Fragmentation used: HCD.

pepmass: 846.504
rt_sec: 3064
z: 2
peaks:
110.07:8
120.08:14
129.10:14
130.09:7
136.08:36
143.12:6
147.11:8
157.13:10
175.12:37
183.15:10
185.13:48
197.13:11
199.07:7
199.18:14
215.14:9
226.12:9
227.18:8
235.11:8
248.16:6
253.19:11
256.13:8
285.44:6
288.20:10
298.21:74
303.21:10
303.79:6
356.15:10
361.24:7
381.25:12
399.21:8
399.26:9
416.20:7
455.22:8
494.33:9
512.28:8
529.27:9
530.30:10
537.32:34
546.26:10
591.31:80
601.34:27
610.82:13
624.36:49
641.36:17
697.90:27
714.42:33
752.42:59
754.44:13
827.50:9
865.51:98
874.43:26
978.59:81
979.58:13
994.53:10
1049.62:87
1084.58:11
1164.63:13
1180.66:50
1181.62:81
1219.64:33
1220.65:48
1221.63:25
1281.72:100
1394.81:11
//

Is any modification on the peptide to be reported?
None to report.

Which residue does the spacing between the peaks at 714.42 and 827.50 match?
With a residue mass of 113.08, leucine or isoleucine (L/I) matches the gap of 113.08.

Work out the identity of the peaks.
110.07 [Imm-H] | 157.13 [a2+] | 175.12 [y1+] | 185.13 [b2+] | 197.13 [int(IT-H2O)] | 199.18 [int(LI-CO)] | 215.14 [int(IT)] | 227.18 [int(LI)] | 298.21 [b3+] | 303.21 [y2+] | 399.26 [int(ALIT)] | 494.33 [b5-H2O+] | 537.32 [y4+] | 624.36 [y5+] | 641.36 [y11++] | 697.90 [y12++] | 714.42 [b7+] | 752.42 [y6+] | 754.44 [y13++] | 827.50 [b8+] | 865.51 [y7+] | 978.59 [y8+] | 1049.62 [y9+] | 1180.66 [y10+] | 1281.72 [y11+] | 1394.81 [y12+]

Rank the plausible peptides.
* IALITMAILQSPHKR (99%)